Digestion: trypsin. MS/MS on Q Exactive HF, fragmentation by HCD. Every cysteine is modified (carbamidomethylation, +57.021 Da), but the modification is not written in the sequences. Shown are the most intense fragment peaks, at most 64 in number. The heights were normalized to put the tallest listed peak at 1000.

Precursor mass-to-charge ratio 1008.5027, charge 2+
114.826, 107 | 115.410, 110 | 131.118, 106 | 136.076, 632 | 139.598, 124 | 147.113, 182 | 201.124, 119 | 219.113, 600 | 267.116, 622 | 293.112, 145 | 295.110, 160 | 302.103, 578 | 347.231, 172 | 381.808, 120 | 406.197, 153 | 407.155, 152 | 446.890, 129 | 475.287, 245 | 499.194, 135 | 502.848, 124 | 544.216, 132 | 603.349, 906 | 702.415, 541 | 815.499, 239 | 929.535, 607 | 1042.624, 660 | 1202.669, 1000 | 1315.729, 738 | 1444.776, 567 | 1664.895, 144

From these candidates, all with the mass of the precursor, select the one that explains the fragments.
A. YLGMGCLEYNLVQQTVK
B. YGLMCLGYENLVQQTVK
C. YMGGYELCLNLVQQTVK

YMGGYELCLNLVQQTVK, option C. b and y ion matches: 7 for A, 7 for B and 13 for C.

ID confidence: 0.99
Fragment annotation:
ion	m/z
y1	147.11
y3	347.23
y4	475.29
y5	603.35
y6	702.42
y7	815.50
y8	929.54
y9	1042.62
y10	1202.67
y11	1315.73
y12	1444.78
y14	1664.90
b2	295.11
a2	267.12
internal TV	201.12
internal YE	293.11
internal YEL	406.20
internal GGYE	407.16
immonium Y	136.08